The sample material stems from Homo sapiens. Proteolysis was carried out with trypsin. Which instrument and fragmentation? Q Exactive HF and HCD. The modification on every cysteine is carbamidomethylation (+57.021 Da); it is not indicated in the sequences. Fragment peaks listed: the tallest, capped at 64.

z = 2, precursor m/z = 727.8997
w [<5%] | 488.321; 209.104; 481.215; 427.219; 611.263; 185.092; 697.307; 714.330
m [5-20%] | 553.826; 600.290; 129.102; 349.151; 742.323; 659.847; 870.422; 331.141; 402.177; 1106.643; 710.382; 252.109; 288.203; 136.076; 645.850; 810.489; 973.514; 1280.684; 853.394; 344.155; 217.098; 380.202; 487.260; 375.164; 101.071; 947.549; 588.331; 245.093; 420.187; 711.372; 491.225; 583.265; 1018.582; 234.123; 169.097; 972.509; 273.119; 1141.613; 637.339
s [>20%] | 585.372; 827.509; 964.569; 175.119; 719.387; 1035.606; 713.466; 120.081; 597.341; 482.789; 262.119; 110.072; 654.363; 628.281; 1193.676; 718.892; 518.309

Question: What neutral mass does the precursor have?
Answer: 1453.785 Da, calculated as (m/z − 1.00728) × 2.

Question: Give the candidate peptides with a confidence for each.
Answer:
* FNSAAHNKPSLIR, probability 99%

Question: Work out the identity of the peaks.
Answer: 585.372 = y5+, 827.509 = y7+, 964.569 = y8+, 175.119 = y1+, 719.387 = prec-NH3++, 1035.606 = y9+, 713.466 = y6+, 120.081 = imm F, 597.341 = y11++, 482.789 = y8++, 262.119 = b2+, 110.072 = imm H, 654.363 = y12++, 628.281 = b6+, 1193.676 = y11+, 718.892 = prec-H2O++, 518.309 = y9++, 553.826 = y10++, 600.290 = a6+, 349.151 = b3+, 742.323 = b7+, 870.422 = b8+, 331.141 = b3-H2O+, 402.177 = b4-H2O+, 1106.643 = y10+, 252.109 = HN internal, 288.203 = y2+, 645.850 = y12-NH3++, 810.489 = y7-NH3+, 1280.684 = b12+, 853.394 = b8-NH3+, 344.155 = NSAA internal, 380.202 = HNK internal, 947.549 = y8-NH3+, 588.331 = y11-H2O++, 245.093 = b2-NH3+, 420.187 = b4+, 491.225 = b5+, 1018.582 = y9-NH3+, 234.123 = a2+, 273.119 = NSA internal, 488.321 = y4+, 209.104 = AH internal, 611.263 = b6-NH3+, 185.092 = PS internal, 714.330 = a7+

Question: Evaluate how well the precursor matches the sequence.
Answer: Since the calculated m/z is 727.8968, the error works out to +4.0 ppm.

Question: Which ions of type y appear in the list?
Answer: y1, y2, y4, y5, y6, y7, y8, y9, y10, y11 and y12.

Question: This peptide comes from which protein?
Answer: Cullin-associated NEDD8-dissociated protein 1 (CAND1, Q86VP6), residues 1030 to 1042.

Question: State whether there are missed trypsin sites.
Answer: None.